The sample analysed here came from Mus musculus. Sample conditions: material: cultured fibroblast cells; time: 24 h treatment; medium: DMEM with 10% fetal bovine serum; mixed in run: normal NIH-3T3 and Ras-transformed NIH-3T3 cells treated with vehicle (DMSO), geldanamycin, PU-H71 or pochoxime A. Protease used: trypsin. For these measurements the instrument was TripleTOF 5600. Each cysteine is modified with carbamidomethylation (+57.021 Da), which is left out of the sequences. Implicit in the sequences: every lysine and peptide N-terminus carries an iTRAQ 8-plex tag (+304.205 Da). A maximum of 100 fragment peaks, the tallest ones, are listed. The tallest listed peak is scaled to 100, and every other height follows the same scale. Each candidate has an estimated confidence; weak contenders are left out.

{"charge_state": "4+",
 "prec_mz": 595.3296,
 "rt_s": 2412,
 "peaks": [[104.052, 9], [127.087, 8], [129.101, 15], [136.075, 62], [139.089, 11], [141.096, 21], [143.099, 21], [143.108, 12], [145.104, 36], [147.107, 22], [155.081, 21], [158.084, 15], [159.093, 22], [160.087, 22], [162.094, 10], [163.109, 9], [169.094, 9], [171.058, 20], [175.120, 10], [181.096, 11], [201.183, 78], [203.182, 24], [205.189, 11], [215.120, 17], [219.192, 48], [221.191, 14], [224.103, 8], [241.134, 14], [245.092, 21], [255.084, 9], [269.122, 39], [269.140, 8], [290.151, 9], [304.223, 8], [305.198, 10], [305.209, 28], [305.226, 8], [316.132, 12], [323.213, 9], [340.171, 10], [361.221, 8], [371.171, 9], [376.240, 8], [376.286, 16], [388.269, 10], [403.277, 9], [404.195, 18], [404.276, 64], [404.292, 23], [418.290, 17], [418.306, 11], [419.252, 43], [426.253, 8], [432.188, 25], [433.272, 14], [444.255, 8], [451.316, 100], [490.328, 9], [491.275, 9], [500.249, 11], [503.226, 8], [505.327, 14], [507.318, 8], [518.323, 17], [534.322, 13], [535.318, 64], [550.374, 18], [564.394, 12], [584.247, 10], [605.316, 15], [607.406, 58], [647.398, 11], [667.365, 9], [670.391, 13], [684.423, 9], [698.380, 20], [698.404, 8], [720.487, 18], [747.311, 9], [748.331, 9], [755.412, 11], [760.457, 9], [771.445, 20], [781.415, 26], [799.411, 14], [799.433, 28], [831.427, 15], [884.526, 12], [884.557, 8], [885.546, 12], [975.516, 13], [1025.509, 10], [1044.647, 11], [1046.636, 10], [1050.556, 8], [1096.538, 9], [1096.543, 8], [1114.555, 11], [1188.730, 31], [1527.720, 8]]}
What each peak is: y1 +K 451.32 | y3 +GV 607.41 | y4 +I 720.49 | b1 +V 404.28 | b2 +M 535.32 | b3 +Y 698.38 | b4 +T 799.43 | b7 +PM(+15.99)A 1114.56 | b4-H2O 781.42 | b6-H2O 1025.51 | b7-CH4SO 1050.56 | b7-H2O 1096.54 | b11-H2O 1527.72 | a1 376.29 | a2 507.32 | a3 670.39 | internal PGN 269.12 | internal PM(+15.99)A 316.13 | internal PGNY 432.19 | internal PM(+15.99)APGN 584.25 | M immonium 104.05 | Y immonium 136.08 | tag ion 305.21
First choice: VMYTPM(+15.99)APGNYLIGVK
Match confidence: very high, 99%
PTMs: oxidation on M6
Mass error: -4.5 ppm
Intensity explained: 36%
Bond coverage: 8 of 15
Protein's organism: Mus musculus
Neutral mass: 2377.289 Da